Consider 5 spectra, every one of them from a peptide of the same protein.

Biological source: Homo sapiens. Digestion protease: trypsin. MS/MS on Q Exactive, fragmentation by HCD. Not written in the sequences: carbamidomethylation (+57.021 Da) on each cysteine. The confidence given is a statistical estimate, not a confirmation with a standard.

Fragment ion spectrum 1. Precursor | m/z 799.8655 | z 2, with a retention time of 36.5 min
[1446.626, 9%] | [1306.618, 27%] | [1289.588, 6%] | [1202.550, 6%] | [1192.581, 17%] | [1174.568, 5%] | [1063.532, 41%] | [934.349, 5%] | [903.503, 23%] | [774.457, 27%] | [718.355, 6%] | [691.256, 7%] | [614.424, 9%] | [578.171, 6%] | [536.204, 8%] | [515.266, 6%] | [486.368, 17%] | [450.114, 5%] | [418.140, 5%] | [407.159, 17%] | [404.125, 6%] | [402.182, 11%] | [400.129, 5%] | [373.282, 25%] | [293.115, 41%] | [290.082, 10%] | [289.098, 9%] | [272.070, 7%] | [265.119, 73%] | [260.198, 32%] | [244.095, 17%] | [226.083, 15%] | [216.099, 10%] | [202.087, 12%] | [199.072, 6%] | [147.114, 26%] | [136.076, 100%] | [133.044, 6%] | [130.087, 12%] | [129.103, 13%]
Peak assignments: 147.114 -> y1, 260.198 -> y2, 373.282 -> y3, 486.368 -> y4, 614.424 -> y5, 774.457 -> y6, 903.503 -> y7, 1063.532 -> y8, 1192.581 -> y9, 1306.618 -> y10, 293.115 -> b2, 407.159 -> b3, 536.204 -> b4, 129.103 -> y1-H2O, 130.087 -> y1-NH3, 1174.568 -> y9-H2O, 1289.588 -> y10-NH3, 265.119 -> a2, 216.099 -> internal EN-CO, 226.083 -> internal EN-H2O, 244.095 -> internal EN, 272.070 -> internal EC-H2O, 289.098 -> internal CQ, 290.082 -> internal EC, 400.129 -> internal ECQ-H2O, 402.182 -> internal CQL, 404.125 -> internal NEC, 418.140 -> internal ECQ, 450.114 -> internal CEC, 515.266 -> internal CQLL, 578.171 -> internal CECQ, 133.044 -> imm C(cam), 136.076 -> imm Y
Peptide: YENECECQLLLK
ID confidence: firm, 99%

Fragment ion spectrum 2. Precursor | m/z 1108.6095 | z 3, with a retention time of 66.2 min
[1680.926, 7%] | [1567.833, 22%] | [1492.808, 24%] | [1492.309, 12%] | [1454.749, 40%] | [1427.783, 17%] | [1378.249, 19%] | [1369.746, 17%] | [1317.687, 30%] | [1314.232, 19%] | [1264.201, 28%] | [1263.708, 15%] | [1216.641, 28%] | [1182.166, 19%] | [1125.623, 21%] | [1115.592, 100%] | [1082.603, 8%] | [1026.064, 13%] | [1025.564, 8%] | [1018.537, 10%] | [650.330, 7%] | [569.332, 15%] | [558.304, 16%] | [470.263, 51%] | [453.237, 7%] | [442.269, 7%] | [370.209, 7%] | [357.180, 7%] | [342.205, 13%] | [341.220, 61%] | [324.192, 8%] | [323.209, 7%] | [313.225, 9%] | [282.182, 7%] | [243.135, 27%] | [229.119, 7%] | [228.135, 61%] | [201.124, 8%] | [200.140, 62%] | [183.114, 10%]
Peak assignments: 650.330 -> y6, 1018.537 -> y10, 1115.592 -> y11, 558.304 -> y11++, 1216.641 -> y12, 1317.687 -> y13, 1454.749 -> y14, 1567.833 -> y15, 1680.926 -> y16, 1025.564 -> y19++, 1125.623 -> y21++, 1182.166 -> y22++, 1314.232 -> y24++, 1378.249 -> y25++, 1427.783 -> y26++, 1492.309 -> y27++, 228.135 -> b2, 341.220 -> b3, 470.263 -> b4, 569.332 -> b5, 323.209 -> b3-H2O, 324.192 -> b3-NH3, 453.237 -> b4-NH3, 200.140 -> a2, 313.225 -> a3, 442.269 -> a4, 183.114 -> internal IS-H2O, 201.124 -> internal IS, 229.119 -> internal EV, 243.135 -> internal LE, 342.205 -> internal LEV, 357.180 -> internal EVQ, 370.209 -> internal LQQ, 1026.064 -> y19++ M+1, 1492.808 -> y27++ M+1
Peptide: NLLEVQTYISILQQIIHTTPPASIVTSGMR
ID confidence: firm, 99%

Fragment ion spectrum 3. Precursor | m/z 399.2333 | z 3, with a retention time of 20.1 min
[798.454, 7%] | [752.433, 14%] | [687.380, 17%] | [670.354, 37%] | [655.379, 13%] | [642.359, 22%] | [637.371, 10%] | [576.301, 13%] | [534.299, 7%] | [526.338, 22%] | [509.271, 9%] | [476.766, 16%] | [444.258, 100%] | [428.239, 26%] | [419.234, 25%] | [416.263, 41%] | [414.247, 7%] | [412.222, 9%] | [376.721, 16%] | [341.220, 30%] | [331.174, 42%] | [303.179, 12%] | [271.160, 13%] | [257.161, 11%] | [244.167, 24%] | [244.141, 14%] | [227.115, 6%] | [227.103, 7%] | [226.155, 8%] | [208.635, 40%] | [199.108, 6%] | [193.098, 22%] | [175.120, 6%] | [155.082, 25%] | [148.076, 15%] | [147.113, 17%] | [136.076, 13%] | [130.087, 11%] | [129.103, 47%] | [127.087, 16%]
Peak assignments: 147.113 -> y1, 244.167 -> y2, 341.220 -> y3, 526.338 -> y5, 655.379 -> y6, 752.433 -> y7, 376.721 -> y7++, 244.141 -> b2, 331.174 -> b3, 444.258 -> b4, 271.160 -> b5++, 670.354 -> b6, 798.454 -> b7, 428.239 -> b8++, 476.766 -> b9++, 129.103 -> y1-H2O, 130.087 -> y1-NH3, 226.155 -> y2-H2O, 637.371 -> y6-H2O, 227.115 -> b2-NH3, 419.234 -> b8-H2O++, 303.179 -> a3, 416.263 -> a4, 642.359 -> a6, 127.087 -> internal GP-CO, 155.082 -> internal GP, 199.108 -> internal PE-CO, 227.103 -> internal PE, 412.222 -> internal PEKG, 509.271 -> internal PEKGP
Peptide: SRSLPEKGPPK
ID confidence: firm, 99%

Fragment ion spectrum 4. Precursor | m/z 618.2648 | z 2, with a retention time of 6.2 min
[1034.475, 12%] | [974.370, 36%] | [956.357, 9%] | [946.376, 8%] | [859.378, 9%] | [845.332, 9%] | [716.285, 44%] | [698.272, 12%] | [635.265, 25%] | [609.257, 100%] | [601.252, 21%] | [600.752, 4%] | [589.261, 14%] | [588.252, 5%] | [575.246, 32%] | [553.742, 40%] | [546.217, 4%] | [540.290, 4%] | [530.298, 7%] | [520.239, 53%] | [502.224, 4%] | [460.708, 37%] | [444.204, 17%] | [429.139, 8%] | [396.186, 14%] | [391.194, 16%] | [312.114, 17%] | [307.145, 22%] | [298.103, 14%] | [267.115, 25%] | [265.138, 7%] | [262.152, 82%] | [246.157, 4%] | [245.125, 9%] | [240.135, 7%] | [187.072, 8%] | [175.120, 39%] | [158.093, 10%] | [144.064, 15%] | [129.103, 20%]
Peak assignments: 175.120 -> y1, 262.152 -> y2, 391.194 -> y3, 520.239 -> y4, 635.265 -> y5, 396.186 -> y6++, 460.708 -> y7++, 553.742 -> y9++, 187.072 -> b2, 716.285 -> b6, 845.332 -> b7, 974.370 -> b8, 158.093 -> y1-NH3, 245.125 -> y2-NH3, 502.224 -> y4-H2O, 298.103 -> b3-H2O, 698.272 -> b6-H2O, 956.357 -> b8-H2O, 946.376 -> a8, 609.257 -> prec-H2O++
Peptide: EGEERDEESR
ID confidence: firm, 99%

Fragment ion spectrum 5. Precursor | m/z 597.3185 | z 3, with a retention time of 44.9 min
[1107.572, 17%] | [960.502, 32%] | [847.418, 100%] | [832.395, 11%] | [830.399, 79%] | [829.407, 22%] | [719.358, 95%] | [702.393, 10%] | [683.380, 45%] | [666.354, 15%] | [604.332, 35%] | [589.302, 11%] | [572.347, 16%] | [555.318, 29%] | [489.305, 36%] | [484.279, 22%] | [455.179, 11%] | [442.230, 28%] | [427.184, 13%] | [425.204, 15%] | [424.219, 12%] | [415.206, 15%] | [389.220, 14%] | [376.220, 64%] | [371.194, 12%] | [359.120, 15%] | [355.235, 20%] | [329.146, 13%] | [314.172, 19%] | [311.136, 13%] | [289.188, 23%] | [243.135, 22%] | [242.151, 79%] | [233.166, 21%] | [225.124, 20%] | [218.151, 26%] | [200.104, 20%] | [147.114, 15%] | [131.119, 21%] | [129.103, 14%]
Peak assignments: 147.114 -> y1, 218.151 -> y2, 289.188 -> y3, 376.220 -> y4, 489.305 -> y5, 604.332 -> y6, 719.358 -> y7, 847.418 -> y8, 960.502 -> y9, 1107.572 -> y10, 242.151 -> b2, 355.235 -> b3, 484.279 -> b4, 555.318 -> b5, 683.380 -> b6, 129.103 -> y1-H2O, 829.407 -> y8-H2O, 830.399 -> y8-NH3, 415.206 -> y8-H2O++, 225.124 -> b2-NH3, 666.354 -> b6-NH3, 200.104 -> internal AQ, 243.135 -> internal LE, 311.136 -> internal EAQ-H2O, 314.172 -> internal LEA, 329.146 -> internal EAQ, 359.120 -> internal QDD, 371.194 -> internal QLE, 389.220 -> internal QFL, 442.230 -> internal QLEA
Peptide: LQLEAQFLQDDISAAK
ID confidence: firm, 99%

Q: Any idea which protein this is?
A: Filensin (BFSP1, Q12934).

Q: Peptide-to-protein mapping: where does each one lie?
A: YENECECQLLLK (127-138), LQLEAQFLQDDISAAK (158-173), NLLEVQTYISILQQIIHTTPPASIVTSGMR (179-208), EGEERDEESR (561-570), SRSLPEKGPPK (605-615).

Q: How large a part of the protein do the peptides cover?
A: covered=79; length=665 residues; coverage=12%